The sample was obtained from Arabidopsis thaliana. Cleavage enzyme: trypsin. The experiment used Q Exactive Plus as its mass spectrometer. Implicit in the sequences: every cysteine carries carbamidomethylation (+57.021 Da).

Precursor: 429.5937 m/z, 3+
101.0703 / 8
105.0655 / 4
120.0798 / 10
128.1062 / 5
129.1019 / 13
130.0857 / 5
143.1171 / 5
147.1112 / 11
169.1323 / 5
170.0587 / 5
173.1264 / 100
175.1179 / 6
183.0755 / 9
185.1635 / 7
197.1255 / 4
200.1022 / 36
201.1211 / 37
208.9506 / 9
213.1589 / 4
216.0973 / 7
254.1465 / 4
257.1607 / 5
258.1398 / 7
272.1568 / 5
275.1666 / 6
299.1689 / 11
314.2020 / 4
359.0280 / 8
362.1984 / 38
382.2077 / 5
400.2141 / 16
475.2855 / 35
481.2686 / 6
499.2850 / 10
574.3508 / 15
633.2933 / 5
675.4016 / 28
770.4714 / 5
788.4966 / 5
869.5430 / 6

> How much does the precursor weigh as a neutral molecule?
Mass (neutral) 1285.759 Da, computed as (m/z − 1.00728) × 3.

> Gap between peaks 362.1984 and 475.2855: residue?
The difference is 113.0871, which corresponds to leucine or isoleucine (L/I), residue mass 113.0841.

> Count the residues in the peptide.
It contains 12 residues.

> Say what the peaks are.
147.1112 -> y1 +K | 275.1666 -> y2 +Q | 362.1984 -> y3 +S | 475.2855 -> y4 +I | 574.3508 -> y5 +V | 675.4016 -> y6 +T | 201.1211 -> b2 +SI | 272.1568 -> b3 +A | 400.2141 -> b4 +Q | 499.2850 -> b5 +V | 129.1019 -> y1-H2O | 130.0857 -> y1-NH3 | 258.1398 -> y2-NH3 | 770.4714 -> y7-H2O | 869.5430 -> y8-H2O | 254.1465 -> b3-H2O | 382.2077 -> b4-H2O | 481.2686 -> b5-H2O | 173.1264 -> a2 | 185.1635 -> internal-VL-CO | 200.1022 -> internal-AQ | 213.1589 -> internal-VL | 216.0973 -> internal-SQ | 299.1689 -> internal-AQV | 314.2020 -> internal-VLT | 101.0703 -> immonium Q

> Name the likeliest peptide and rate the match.
SIAQVLTVISQK
Probability: 0.99

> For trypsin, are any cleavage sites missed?
None present.

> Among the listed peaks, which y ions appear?
y1, y2, y3, y4, y5 and y6.

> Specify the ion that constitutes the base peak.
m/z 173.1264 corresponds to a2, i.e. the first 2 residues (SI), charge 1+, minus CO.

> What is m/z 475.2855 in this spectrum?
The ion at m/z 475.2855 is y4, corresponding to the last 4 residues (ISQK), charge 1+.